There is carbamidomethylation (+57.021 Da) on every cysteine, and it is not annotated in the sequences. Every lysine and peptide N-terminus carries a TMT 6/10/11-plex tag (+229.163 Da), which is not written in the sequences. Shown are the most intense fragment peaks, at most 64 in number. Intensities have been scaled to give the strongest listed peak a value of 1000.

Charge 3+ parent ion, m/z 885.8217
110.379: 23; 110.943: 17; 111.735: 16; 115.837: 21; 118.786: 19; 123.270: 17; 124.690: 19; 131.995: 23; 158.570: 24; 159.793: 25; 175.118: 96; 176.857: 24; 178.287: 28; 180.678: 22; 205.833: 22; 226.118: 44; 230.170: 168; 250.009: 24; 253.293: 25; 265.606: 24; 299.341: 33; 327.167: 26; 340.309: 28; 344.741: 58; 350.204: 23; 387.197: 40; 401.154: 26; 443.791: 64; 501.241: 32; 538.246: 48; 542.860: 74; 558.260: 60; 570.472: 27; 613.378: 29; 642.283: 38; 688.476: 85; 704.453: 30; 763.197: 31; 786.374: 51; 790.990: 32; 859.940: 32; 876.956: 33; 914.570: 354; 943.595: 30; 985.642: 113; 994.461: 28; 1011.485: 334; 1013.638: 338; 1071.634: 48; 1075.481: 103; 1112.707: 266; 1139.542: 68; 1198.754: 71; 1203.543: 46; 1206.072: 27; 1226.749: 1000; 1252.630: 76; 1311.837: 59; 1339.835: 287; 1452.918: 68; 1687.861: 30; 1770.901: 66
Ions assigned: {"175.118": "y1", "387.197": "y3", "501.241": "y4", "1075.481": "y9", "538.246": "y9²⁺", "1203.543": "y10", "688.476": "b2", "344.741": "b2²⁺", "914.570": "b4", "1013.638": "b5", "1112.707": "b6", "1226.749": "b7", "1339.835": "b8", "1452.918": "b9", "790.990": "b10²⁺", "786.374": "y7-CH4SO", "1011.485": "y9-CH4SO", "1139.542": "y10-CH4SO", "1252.630": "y11-CH4SO", "985.642": "a5", "1198.754": "a7", "1311.837": "a8", "226.118": "QP internal", "327.167": "PQT internal", "230.170": "intact tag"}
Putative peptide: TKPEVVNILQPQTTM(ox)NPDR, probability 0.80; or TKPEVVNILQP(ox)QTTMNPDR, probability 0.20

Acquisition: The sample analysed here came from Mus musculus. Sample details: strain: C57BL/6J; genotype: wild type. Proteins were subjected to digestion with trypsin. The spectra were recorded on Orbitrap Fusion Lumos.